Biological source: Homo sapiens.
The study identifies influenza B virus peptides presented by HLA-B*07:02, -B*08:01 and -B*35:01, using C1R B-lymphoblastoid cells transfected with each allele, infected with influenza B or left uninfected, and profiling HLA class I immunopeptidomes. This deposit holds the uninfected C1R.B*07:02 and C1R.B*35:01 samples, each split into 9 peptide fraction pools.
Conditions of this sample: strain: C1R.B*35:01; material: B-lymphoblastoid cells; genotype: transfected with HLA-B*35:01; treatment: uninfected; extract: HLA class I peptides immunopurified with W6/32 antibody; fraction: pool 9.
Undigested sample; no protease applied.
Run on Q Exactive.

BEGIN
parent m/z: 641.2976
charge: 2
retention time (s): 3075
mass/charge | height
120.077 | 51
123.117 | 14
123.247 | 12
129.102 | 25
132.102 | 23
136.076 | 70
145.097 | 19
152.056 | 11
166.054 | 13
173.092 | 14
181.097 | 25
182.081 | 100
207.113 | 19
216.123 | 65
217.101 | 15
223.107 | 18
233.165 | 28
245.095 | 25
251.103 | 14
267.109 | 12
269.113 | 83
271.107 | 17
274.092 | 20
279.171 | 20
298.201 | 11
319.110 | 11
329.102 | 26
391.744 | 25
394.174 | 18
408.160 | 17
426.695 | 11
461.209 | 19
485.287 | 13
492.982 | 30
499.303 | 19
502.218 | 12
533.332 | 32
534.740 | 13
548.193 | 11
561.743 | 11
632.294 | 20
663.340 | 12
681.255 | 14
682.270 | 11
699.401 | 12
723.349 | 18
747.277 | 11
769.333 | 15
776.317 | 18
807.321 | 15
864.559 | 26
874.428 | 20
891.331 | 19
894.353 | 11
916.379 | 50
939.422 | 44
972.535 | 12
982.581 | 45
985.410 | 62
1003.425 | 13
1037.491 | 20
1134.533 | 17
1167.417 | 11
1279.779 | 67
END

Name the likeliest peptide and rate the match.
M[Oxidation]PYLEHESFL - confident, 99%

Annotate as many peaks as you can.
y(1) (132.102), immonium Y (136.076), b(2)-CH4SO (181.097), a(2) (217.101), b(2) (245.095), y(2) (279.171), b(6)++ (394.174), b(3) (408.160), b(8)++ (502.218), y(5) (632.294), b(6)-CH4SO (723.349), b(6)-H2O (769.333), y(7) (874.428), b(7) (916.379), b(8)-CH4SO (939.422), b(8)-H2O (985.410), b(8) (1003.425), y(8) (1037.491), y(9) (1134.533)

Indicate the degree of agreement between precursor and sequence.
theoretical_mz=641.2946; error=+4.6 ppm.